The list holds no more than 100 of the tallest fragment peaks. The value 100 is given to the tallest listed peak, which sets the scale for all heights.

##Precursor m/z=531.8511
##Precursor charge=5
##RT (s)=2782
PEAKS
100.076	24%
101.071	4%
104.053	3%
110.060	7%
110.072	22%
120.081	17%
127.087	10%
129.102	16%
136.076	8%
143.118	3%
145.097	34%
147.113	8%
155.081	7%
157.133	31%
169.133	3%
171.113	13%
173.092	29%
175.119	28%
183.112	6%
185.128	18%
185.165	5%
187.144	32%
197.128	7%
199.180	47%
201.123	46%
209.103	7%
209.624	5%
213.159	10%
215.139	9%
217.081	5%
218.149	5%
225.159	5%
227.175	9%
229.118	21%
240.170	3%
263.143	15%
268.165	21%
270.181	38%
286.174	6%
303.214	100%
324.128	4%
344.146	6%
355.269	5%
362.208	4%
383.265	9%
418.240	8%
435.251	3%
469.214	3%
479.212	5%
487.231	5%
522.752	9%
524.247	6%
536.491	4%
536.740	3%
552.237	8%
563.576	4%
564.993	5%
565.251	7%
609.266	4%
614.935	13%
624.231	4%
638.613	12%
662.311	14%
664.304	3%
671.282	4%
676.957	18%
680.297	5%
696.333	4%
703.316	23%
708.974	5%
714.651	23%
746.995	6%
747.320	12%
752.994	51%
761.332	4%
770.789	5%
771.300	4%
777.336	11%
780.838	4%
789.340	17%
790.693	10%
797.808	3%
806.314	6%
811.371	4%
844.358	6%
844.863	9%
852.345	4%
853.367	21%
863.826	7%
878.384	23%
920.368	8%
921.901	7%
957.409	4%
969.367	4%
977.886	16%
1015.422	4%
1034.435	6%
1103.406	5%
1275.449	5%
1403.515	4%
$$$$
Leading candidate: ATIIDLDAHQGN[Deamidated]GHERDFMDDKR
Conf.: 98%
Molecular formula: C110H171N35O40S; Precursor mass error: +1.8 ppm; Explained intensity: 59%; Bond coverage: 15 of 22; Order not fixed by the main ion series: A1-T2, G11-N12, G13-D17, M19-D20
Peak labels:
y1: 175.12
y2: 303.21
y3: 418.24
y3^2: 209.62
y5: 664.30
y6: 811.37
y11^2: 703.32
y11^3: 469.21
y13^2: 789.34
y14^2: 853.37
y15^2: 921.90
y15^3: 614.94
y16^2: 957.41
y16^3: 638.61
y17^3: 676.96
y18^3: 714.65
y19^3: 752.99
y20^3: 790.69
b2: 173.09
b3: 286.17
y14-18^2: 844.36
y14-17^2: 844.86
b2-18: 155.08
b3-18: 268.17
a2: 145.10
internal TI-28: 187.14
internal TI-18: 197.13
internal II-28: 199.18
internal ID-28: 201.12
internal AH: 209.10
internal TI: 215.14
internal II: 227.18
internal ID: 229.12
internal DAH: 324.13
internal DLD: 344.15
imm. Q: 101.07
imm. M: 104.05
imm. H: 110.07
imm. F: 120.08

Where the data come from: Sample source (organism): Homo sapiens. Sample conditions: material: ejaculated spermatozoa. Cleaved with trypsin. Fragmentation was done with HCD.